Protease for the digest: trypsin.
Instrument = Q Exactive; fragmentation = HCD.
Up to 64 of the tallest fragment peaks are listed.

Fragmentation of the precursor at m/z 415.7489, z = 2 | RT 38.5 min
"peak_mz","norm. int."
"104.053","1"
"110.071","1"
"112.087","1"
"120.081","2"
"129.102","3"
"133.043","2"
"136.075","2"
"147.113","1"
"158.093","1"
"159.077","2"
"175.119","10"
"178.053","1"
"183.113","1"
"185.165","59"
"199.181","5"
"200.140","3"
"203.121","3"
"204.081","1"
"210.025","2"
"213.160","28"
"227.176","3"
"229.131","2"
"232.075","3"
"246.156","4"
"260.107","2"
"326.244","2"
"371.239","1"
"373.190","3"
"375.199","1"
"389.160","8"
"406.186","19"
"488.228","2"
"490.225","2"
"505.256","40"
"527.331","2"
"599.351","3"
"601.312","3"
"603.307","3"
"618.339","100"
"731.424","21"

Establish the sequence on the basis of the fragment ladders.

The 2+ precursor at m/z 415.7489 corresponds to a neutral mass of 829.483 Da.

From the C-terminus, the y series, with water plus one proton (19.018) as its origin:
y1 175.119: +156.101 = R
y2 246.156: +71.037 = A
y3 406.186: +160.030 = C(+57.02)
y4 505.256: +99.070 = V
y5 618.339: +113.083 = L/I
y6 731.424: +113.085 = L/I
From the last y ion to the whole peptide (MH+): 99.07 = V

b ladder (N-terminus first), start = proton (1.007):
b2 213.160: +212.153 = a gap (could be L/I + V, in either order)
b3 326.244: +113.084 = L/I

The spectrum is assigned to VLLVC(cam)AR, calculated mass 829.484 Da. Telling L from I takes more than these masses.

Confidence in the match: high, 99%
Fragment assignments:
ion	m/z
R-NH3 immonium	112.087
C(cam) immonium	133.043
y1-NH3	158.093
y1	175.119
a2	185.165
LL-CO internal	199.181
C(cam)A-CO internal	204.081
b2	213.160
LL internal	227.176
y2-NH3	229.131
C(cam)A internal	232.075
y2	246.156
VC(cam) internal	260.107
b3	326.244
LVC(cam) internal	373.190
y3-NH3	389.160
y3	406.186
y4-NH3	488.228
y4	505.256
y5-NH3	601.312
y5	618.339
y6	731.424